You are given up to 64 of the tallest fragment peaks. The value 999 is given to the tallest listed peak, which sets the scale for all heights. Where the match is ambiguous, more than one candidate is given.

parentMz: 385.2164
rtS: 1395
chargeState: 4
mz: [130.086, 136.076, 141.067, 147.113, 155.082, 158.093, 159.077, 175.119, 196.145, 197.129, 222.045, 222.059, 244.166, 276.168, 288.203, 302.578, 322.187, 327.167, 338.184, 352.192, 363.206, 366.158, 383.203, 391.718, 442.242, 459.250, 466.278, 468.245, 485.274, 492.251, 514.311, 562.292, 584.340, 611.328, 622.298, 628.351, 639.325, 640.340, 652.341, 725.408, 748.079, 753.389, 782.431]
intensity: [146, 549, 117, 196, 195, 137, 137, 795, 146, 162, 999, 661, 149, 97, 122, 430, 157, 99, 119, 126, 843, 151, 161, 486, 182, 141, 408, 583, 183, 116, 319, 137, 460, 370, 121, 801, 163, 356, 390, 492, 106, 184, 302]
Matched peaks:
363.206: y6^2+
628.351: y5
468.245: b4-17
725.408: y6
391.718: y7^2+
584.340: b5
611.328: y5-17
514.311: y4
782.431: y7
147.113: y1
155.082: internal GP
485.274: b4
442.242: y8^2+
383.203: y7-17^2+
244.166: y2
130.086: y1-17
159.077: internal TG
141.067: internal TG-18
327.167: internal ATGP
Matches:
#1 KIENVATGPNNRPK [very high]
PTMs: none; Monoisotopic mass: 1536.8372 Da; Share of listed intensity explained: 48%; Bond coverage: 9 of 13; Species: Cajanus cajan; Neutral mass: 1536.836 Da; Order not shown by the fragments: K1-N4, N11-R12

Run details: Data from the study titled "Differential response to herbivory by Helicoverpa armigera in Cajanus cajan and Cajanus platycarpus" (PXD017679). Biological source: Cajanus cajan. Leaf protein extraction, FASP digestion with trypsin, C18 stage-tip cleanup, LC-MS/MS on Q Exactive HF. Recorded for this sample: material: leaf. Enzyme used for proteolysis: trypsin. Instrument of acquisition: Q Exactive HF.